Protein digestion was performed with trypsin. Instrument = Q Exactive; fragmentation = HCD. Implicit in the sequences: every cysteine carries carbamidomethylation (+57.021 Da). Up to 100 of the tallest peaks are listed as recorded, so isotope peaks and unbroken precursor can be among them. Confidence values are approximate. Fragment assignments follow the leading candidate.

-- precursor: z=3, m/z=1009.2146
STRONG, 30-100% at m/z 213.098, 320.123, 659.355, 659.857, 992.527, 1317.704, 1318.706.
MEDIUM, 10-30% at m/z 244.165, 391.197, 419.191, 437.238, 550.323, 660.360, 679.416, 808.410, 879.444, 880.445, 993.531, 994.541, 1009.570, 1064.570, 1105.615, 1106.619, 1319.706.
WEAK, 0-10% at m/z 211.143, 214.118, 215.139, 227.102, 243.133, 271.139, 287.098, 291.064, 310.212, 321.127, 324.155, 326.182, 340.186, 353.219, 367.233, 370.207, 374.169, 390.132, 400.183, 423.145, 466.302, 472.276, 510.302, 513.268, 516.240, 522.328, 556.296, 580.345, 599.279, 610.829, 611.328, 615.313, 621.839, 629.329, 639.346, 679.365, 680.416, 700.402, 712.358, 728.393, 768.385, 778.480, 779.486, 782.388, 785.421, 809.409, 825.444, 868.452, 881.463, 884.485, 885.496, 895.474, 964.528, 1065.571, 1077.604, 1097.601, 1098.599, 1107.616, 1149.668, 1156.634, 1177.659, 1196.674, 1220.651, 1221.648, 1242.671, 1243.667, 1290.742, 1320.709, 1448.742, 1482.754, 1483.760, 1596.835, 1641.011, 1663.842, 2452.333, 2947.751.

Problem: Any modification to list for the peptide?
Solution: No, nothing to report.

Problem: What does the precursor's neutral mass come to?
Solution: By the relation M = (m/z − 1.00728) × 3, M is 3024.622 Da.

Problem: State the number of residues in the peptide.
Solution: Length: 29 residues.

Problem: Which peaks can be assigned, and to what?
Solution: y2 +HG = 213.098; y3 +L = 326.182; y5 +AI = 510.302; y6 +E = 639.346; y7 +E = 768.385; y8 +I = 881.463; y11 +PEL = 1220.651; y11^2+ = 610.829; y12 +P = 1317.704; y12^2+ = 659.355; b3 +GFD = 320.123; b4 +V = 419.191; b5 +P = 516.240; b6 +V = 615.313; b7 +L = 728.393; b8 +G = 785.421; b9 +V = 884.485; b11 +NV = 1097.601; b12 +V = 1196.674; b15 +NGD = 1482.754; a4 = 391.197; a7 = 700.402; int. IP = 211.143; int. VN = 214.118; int. EL-CO = 215.139; int. PE = 227.102; int. EL = 243.133; int. GVN = 271.139; int. NGD = 287.098; int. PVL = 310.212; int. PPE = 324.155; int. PEL = 340.186; int. PVLG = 367.233; int. GVNV = 370.207; int. NGDL = 400.183; int. IPPE = 437.238; int. PVLGV = 466.302; int. PPELI = 550.323; int. PVLGVN = 580.345; int. PPELIE = 679.365; b3 M+1 = 321.127; y11^2+ M+1 = 611.328; y12^2+ M+1 = 659.857; y12^2+ M+2 = 660.360; b9 M+1 = 885.496; b11 M+1 = 1098.599; y11 M+1 = 1221.648; y12 M+1 = 1318.706; y12 M+2 = 1319.706; y12 M+3 = 1320.709; b15 M+1 = 1483.760

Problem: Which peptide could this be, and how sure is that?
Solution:
1. GFDVPVLGVNVVNGDLIPPELIEEAILHG, probability 99%